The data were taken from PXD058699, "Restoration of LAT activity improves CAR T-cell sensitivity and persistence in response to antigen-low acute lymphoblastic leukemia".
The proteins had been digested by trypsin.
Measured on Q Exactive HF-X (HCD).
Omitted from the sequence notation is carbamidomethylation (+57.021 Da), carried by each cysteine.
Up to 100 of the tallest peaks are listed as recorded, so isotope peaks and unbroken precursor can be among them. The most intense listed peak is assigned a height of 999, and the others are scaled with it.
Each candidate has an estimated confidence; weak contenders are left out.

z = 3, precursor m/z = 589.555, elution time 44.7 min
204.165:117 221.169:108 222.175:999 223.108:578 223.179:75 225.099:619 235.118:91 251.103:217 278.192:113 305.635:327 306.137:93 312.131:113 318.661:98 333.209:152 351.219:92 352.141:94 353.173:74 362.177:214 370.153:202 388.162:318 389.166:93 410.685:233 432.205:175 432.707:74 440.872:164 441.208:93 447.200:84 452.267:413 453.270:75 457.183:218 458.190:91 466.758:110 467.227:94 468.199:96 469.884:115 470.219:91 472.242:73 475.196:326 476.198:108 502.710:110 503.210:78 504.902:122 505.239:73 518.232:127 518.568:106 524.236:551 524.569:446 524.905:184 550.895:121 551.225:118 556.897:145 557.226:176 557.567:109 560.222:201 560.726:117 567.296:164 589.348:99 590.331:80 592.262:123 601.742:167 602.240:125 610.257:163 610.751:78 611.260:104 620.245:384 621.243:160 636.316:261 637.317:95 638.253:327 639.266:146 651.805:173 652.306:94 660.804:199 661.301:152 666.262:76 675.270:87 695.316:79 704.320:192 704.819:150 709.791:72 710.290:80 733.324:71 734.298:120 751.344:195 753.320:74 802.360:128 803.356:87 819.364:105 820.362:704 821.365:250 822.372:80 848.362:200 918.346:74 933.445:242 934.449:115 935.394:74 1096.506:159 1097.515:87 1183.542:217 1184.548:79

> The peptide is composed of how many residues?
It has 14 residues.

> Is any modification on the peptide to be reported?
Yes, modified as follows: phosphorylation on S7, phosphorylation on S9 and a SILAC label on K14.

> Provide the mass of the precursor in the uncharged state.
1765.643 Da, found by subtracting 1.00728 from the m/z and multiplying the difference by 3.

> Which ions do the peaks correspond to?
222.175 y2, 351.219 y3, 452.267 y4, 567.296 y5, 734.298 y6, 251.103 b2, 388.162 b3, 475.196 b4, 638.253 b5, 751.344 b6, 918.346 b7, 204.165 y2-H2O, 333.209 y3-H2O, 636.316 y6-H3PO4, 318.661 y6-H3PO4++, 709.791 y12-H3PO4++, 753.320 y13-H3PO4++, 370.153 b3-H2O, 457.183 b4-H2O, 620.245 b5-H2O, 733.324 b6-H2O, 820.362 b7-H3PO4, 410.685 b7-H3PO4++, 935.394 b8-H3PO4, 468.199 b8-H3PO4++, 223.108 a2, 447.200 a4, 556.897 precursor-H3PO4+++, 225.099 int(SH), 312.131 int(SHS), 223.179 y2 M+1, 389.166 b3 M+1, 453.270 y4 M+1, 458.190 b4-H2O M+1, 476.198 b4 M+1, 637.317 y6-H3PO4 M+1, 710.290 y12-H3PO4++ M+1, 821.365 b7-H3PO4 M+1, 822.372 b7-H3PO4 M+2

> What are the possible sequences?
  YSHSYLS(+79.97)DS(+79.97)DTEAK(+4.03) 98%

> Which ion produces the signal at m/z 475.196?
Peak m/z 475.196 -> b4: the first 4 residues (YSHS), charge 1+.

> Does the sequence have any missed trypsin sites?
No missed sites.